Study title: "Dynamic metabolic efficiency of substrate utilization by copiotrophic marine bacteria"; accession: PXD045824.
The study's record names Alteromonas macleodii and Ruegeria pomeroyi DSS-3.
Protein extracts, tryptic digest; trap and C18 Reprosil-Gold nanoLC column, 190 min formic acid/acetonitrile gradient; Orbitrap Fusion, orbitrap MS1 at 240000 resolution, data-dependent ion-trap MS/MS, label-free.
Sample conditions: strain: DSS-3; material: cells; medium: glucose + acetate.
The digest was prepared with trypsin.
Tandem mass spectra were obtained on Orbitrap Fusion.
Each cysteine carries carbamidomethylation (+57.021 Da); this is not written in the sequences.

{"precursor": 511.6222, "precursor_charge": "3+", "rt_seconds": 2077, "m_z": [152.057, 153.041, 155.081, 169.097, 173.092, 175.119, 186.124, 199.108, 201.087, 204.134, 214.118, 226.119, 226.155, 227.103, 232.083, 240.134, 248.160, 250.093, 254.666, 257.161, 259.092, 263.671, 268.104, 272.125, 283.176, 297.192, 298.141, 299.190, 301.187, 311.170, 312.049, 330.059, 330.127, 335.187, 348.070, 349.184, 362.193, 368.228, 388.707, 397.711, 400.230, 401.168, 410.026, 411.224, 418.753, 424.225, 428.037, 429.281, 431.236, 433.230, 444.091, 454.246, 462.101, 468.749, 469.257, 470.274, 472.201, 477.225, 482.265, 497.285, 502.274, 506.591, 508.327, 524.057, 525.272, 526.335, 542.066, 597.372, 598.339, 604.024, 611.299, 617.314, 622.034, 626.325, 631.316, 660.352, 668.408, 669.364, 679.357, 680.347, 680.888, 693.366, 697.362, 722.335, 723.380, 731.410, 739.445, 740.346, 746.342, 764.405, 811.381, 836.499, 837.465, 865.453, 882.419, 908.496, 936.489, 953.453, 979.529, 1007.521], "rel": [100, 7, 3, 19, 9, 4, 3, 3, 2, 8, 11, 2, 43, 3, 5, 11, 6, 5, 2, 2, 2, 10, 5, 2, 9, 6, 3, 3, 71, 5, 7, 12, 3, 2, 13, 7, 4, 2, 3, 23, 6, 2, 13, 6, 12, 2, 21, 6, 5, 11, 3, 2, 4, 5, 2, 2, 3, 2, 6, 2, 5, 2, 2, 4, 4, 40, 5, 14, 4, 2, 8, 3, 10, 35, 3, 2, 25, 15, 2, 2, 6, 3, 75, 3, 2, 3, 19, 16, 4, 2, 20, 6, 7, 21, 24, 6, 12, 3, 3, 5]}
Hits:
#1 ATARPEAPAAAPKPGK (prob. 0.99)
PTMs: none | Elemental formula: C67H113N21O20 | Matched intensity: 60% | Cleavages seen: 13 of 15 | Protein: Uncharacterized protein (SPO1241, Q5LU18) | Residues: 27-42 | Observed mass: 1531.845 Da | Order not fixed by the main ion series: A3-R4, G15-K16
What each peak is: 155.081 is b2-H2O | 169.097 is int(AP) | 173.092 is b2 | 186.124 is y2-H2O | 199.108 is int(PE-CO) | 201.087 is int(EA) | 204.134 is y2 | 214.118 is int(AAA) | 226.119 is b3-H2O | 226.155 is int(PK) | 227.103 is int(PE) | 240.134 is int(APA) | 263.671 is y5++ | 283.176 is y3-H2O | 297.192 is int(APK) | 298.141 is int(PEA) | 299.190 is y6++ | 301.187 is y3 | 311.170 is int(APAA) | 349.184 is b7++ | 368.228 is int(AAPK) | 388.707 is b8-H2O++ | 397.711 is b8++ | 400.230 is b4 | 418.753 is y9++ | 424.225 is b9-H2O++ | 429.281 is y4 | 433.230 is b9++ | 468.749 is b10++ | 497.285 is b5 | 526.335 is y5 | 597.372 is y6 | 626.325 is b6 | 668.408 is y7 | 669.364 is a7 | 679.357 is b7-H2O | 680.888 is y14++ | 697.362 is b7 | 731.410 is y15++ | 739.445 is y8 | 836.499 is y9 | 865.453 is b9 | 908.496 is a10 | 936.489 is b10 | 979.529 is a11 | 1007.521 is b11